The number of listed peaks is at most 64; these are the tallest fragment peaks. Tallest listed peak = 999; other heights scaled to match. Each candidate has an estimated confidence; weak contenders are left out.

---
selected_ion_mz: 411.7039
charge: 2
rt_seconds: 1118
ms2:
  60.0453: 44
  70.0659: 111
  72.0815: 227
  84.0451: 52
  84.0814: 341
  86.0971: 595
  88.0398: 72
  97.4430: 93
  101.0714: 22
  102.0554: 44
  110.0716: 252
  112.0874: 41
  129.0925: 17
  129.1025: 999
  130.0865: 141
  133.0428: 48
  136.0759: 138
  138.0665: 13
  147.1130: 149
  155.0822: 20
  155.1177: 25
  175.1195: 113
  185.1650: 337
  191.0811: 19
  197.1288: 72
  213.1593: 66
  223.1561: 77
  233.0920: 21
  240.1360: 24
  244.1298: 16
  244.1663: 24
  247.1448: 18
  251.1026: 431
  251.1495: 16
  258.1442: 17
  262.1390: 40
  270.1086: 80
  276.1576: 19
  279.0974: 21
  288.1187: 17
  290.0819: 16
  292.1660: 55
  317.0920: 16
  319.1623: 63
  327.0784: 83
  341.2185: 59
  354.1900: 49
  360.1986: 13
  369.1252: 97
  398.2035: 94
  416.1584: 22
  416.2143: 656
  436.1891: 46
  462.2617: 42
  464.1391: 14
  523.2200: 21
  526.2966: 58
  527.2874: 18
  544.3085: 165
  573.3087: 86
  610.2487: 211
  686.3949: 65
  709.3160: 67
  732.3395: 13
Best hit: IVSSC[+57.0215]EK 98%
Modifications: carbamidomethylation on C5
Chemical formula: C33H59N9O13S
Matched intensity: 50%
Bond coverage: 6 of 6
From protein: Dipeptidyl peptidase 9 (Dpp9, Q8BVG4)
Residues: 329-335
Protein's organism: Mus musculus
Matched peaks: immonium S = 60.0453, immonium V = 72.0815, immonium E-18 = 84.0451, immonium K-17 = 84.0814, immonium L/I = 86.0971, immonium E = 102.0554, y1-18 = 129.1025, y1-17 = 130.0865, immonium C(cam) = 133.0428, y1 = 147.1130, a2 = 185.1650, b2 = 213.1593, y2-18 = 258.1442, y2 = 276.1576, y3 = 436.1891, y4 = 523.2200, y5 = 610.2487, y6 = 709.3160

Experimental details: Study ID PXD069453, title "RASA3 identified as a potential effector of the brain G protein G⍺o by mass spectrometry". Sample source (organism): Mus musculus. Digest: trypsin. The spectra come from Q Exactive Plus, and fragmentation was by HCD.